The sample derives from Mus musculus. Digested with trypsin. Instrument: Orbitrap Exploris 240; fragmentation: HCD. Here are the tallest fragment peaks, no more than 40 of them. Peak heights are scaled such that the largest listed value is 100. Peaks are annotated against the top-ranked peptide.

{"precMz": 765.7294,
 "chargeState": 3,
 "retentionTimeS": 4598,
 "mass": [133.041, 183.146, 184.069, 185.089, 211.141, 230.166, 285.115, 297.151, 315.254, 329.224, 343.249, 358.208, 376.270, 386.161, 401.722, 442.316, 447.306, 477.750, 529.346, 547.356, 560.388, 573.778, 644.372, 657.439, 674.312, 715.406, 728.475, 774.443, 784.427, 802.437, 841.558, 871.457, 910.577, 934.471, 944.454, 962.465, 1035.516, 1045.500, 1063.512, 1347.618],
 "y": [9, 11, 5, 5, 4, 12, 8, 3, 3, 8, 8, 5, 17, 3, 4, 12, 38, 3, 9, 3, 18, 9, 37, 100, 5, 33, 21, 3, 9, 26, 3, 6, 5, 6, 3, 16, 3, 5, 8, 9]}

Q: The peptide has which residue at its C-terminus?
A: It is lysine (K).

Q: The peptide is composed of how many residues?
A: 17 residues long.

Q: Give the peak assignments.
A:
m/z 657.439: y4+
m/z 447.306: y2+
m/z 644.372: b4+
m/z 715.406: b5+
m/z 802.437: b6+
m/z 560.388: y3+
m/z 376.270: y1+
m/z 962.465: b7+
m/z 230.166: intact tag
m/z 442.316: b2+
m/z 183.146: int(PL-CO)
m/z 529.346: b3+
m/z 784.427: b6-H2O+
m/z 133.041: imm C(cam)
m/z 343.249: b1+
m/z 329.224: y4++
m/z 1063.512: b8+
m/z 934.471: a7+
m/z 1045.500: b8-H2O+
m/z 185.089: int(SP)
m/z 211.141: int(PL)
m/z 944.454: b7-H2O+
m/z 1035.516: a8+
m/z 774.443: a6+
m/z 315.254: a1+

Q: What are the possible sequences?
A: (+229.16)-IVSN(+0.98)ASC(+57.02)TTNC(+57.02)LSPLAK(+229.16) - 0.99

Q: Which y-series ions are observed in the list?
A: y1, y2, y3 and y4.